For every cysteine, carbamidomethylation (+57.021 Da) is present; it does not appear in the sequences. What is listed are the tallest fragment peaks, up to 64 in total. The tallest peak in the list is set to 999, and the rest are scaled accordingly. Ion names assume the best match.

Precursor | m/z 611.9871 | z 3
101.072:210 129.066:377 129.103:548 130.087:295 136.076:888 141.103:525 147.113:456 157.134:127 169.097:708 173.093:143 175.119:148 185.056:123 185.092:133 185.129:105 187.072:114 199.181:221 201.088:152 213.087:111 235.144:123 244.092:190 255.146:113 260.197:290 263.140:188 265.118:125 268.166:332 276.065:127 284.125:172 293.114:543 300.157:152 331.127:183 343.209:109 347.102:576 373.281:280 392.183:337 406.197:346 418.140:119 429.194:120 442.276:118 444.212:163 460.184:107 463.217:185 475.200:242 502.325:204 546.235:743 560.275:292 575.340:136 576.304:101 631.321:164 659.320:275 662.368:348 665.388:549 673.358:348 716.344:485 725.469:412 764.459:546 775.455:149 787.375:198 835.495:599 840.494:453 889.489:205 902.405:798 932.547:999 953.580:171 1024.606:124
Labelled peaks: y1 (147.11), y2 (260.20), y3 (373.28), y4 (502.33), y5 (665.39), y6 (764.46), y7 (835.50), y8 (932.55), b4 (475.20), b5 (546.24), b6 (659.32), b7 (716.34), b8 (787.38), b9 (902.41), y1-H2O (129.10), y1-NH3 (130.09), a6 (631.32), int. GA-CO (101.07), int. GA (129.07), int. PA-CO (141.10), int. AL-CO (157.13), int. PA (169.10), int. DP-CO (185.09), int. AL (185.13), int. DA (187.07), int. DP (213.09), int. VY-CO (235.14), int. GAD (244.09), int. VY (263.14), int. YE-CO (265.12), int. PAV (268.17), int. CD (276.07), int. ADP (284.13), int. YE (293.11), int. DAL (300.16), int. ACD (347.10), int. VYE (392.18), int. YEL (406.20), int. ACDA (418.14), int. CDAL (460.18), int. AVYE (463.22), int. PAVYE (560.28), int. PAVYEL (673.36), immonium Y (136.08)
Top candidate: KACDALGADPAVYELLK (prob. 99%)
PTMs: only the fixed ones; Chemical formula: C81H132N20O26S; Theoretical neutral mass: 1832.9342 Da; Bond coverage: 13 of 16; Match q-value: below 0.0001; Neutral mass: 1832.939 Da; Order taken from the database: K1-D4
Likely co-fragmented peptide: EAALDLGLVAPR, 2+, precursor 612.85. Ions: y1 (175.12), b2 (201.09), y3 (343.21), y4 (442.28), y7 (725.47), y8 (840.49), y9 (953.58)

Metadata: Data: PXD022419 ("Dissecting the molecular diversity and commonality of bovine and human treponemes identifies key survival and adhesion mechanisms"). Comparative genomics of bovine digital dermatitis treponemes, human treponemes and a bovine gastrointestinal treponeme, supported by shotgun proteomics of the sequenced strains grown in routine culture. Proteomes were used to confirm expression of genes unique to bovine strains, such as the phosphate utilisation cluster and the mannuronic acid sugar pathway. Conditions of this sample: material: cell pellet. The enzyme used for digestion was trypsin. The instrument used was Q Exactive.